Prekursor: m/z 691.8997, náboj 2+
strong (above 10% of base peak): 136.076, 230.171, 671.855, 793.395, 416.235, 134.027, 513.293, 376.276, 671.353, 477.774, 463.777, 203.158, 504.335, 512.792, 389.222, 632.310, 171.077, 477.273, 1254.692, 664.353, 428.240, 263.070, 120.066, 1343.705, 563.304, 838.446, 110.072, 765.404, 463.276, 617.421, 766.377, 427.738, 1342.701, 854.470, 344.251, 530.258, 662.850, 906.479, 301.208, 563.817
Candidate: [+229.1629]-WM[+15.9949]TELTK[+229.1629]
Match probability: 90%
Other possibilities: -
Modifications: a TMT 6/10/11-plex tag on the N-terminus, oxidation on M2 and a TMT 6/10/11-plex tag on K7
Bond coverage: 5 of 6
Order taken from the database: W1-M2
Ion assignments:
ion	m/z
b4+	793.395
y1+	376.276
b3+	664.353
b2+	563.304
a4+	765.404
b5+	906.479

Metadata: The origin of the sample is Mus musculus. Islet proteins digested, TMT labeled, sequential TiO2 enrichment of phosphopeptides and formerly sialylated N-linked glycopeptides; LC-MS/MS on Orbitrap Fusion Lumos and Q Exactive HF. The sample: strain: C57BL/6J; material: pancreatic islets.